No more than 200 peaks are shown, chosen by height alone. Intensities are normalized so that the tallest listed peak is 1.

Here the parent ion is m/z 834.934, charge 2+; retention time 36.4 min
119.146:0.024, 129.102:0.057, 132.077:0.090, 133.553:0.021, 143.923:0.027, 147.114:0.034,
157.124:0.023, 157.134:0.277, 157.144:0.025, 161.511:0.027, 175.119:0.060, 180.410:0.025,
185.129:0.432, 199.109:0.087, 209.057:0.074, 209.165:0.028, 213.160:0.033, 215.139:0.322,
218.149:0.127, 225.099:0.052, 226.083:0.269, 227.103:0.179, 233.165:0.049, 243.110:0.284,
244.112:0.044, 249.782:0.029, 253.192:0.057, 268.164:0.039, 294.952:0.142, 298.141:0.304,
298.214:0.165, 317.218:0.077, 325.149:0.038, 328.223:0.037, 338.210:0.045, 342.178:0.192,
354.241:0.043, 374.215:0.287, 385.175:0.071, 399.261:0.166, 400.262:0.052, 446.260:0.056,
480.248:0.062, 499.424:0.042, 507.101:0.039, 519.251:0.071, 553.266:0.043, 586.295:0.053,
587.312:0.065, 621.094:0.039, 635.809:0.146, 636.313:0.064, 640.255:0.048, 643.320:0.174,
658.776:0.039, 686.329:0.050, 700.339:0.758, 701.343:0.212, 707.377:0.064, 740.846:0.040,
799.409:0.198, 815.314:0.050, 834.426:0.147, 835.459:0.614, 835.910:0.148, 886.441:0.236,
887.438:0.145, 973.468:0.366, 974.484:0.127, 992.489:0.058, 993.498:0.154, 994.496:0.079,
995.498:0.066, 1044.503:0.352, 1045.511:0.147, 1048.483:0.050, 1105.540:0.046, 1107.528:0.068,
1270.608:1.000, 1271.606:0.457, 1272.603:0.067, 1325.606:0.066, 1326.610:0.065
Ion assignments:
157.13	a2
175.12	y1
185.13	b2
199.11	internal-TP
215.14	internal-LT
227.10	internal-PE
298.14	internal-PEA
298.21	b3
328.22	internal-LLT
374.22	y3
385.18	internal-PEAS
399.26	b4
400.26	b4 isotope
586.30	y5
635.81	y13++
636.31	y13++ isotope
643.32	y6
686.33	y14++
700.34	y7
701.34	y7 isotope
799.41	y8
886.44	y9
887.44	y9 isotope
973.47	y10
1044.50	y11
1045.51	y11 isotope
1270.61	y13
1271.61	y13 isotope
1272.60	y13 2nd isotope
Top candidate: ALLTPEASSVGGPDQAR
Confidence: firm, 99%
Molecular formula: C70H117N21O26
Calculated monoisotopic mass: 1667.8479 Da
From protein: Ciliated left-right organizer ZP-N domains-containing protein (CIROZ, Q8N9H9)
Protein's organism: Homo sapiens
Order taken from the database: A1-L2, P5-E6, P13-D14, Q15-A16

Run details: Sample species: Homo sapiens. Note that fragmentation was by HCD.